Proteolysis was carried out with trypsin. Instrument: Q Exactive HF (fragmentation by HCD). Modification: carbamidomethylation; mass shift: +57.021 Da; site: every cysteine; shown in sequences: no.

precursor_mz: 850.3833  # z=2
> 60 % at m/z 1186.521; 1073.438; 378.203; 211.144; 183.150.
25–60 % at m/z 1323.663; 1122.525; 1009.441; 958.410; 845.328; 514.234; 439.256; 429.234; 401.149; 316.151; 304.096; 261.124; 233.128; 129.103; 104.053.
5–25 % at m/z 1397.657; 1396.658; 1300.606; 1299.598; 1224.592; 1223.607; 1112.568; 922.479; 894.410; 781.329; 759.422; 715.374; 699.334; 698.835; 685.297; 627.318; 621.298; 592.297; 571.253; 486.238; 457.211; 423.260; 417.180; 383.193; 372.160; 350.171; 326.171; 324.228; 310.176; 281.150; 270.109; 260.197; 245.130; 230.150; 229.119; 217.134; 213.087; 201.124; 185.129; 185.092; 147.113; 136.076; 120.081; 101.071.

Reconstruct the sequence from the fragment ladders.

Precursor m/z 850.3833 at 2+ works out to 1698.752 Da neutral mass.

y ions, from the C-terminus, starting at water plus a proton (19.018):
y1 147.113: +128.095 = K
y2 310.176: +163.063 = Y
y3 457.211: +147.035 = M(+15.99)
y4 571.253: +114.042 = N
y5 685.297: +114.044 = N
y6 845.328: +160.031 = C(+57.02)
y7 958.410: +113.082 = L/I
y8 1073.438: +115.028 = D
y9 1186.521: +113.083 = L/I
y10 1299.598: +113.077 = L/I
y11 1396.658: +97.060 = P
From the last y ion to the whole peptide (MH+): 303.10 = an unread stretch

The b ions, taken from the N-terminus, build up from a proton (1.007):
b? 304.096: +303.089 = an unread stretch
b? 401.149: +97.053 = P
b? 514.234: +113.085 = L/I
b? 627.318: +113.084 = L/I

Sequence with mass gaps: [303.089]PLLDLCNNM[+15.9949]YK. Any L could be I.

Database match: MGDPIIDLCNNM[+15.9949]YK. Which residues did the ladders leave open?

The gap of 303.089 is MGD, calculated 303.089.
Peptide mass: 1698.742 Da (calculated).

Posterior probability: 0.99
Peak annotations: 104.053 (imm M) | 129.103 (y1-H2O) | 136.076 (imm Y) | 147.113 (y1) | 270.109 (internal GDP) | 304.096 (b3) | 310.176 (y2) | 324.228 (internal PII) | 326.171 (internal DPI) | 383.193 (internal GDPI) | 401.149 (b4) | 439.256 (internal DPII) | 457.211 (y3) | 486.238 (a5) | 514.234 (b5) | 571.253 (y4) | 621.298 (y5-CH4SO) | 627.318 (b6) | 685.297 (y5) | 698.835 (y11^2) | 699.334 (y11^2 isotope) | 781.329 (y6-CH4SO) | 845.328 (y6) | 894.410 (y7-CH4SO) | 958.410 (y7) | 1009.441 (y8-CH4SO) | 1073.438 (y8) | 1122.525 (y9-CH4SO) | 1186.521 (y9) | 1299.598 (y10) | 1300.606 (y10 isotope) | 1396.658 (y11) | 1397.657 (y11 isotope)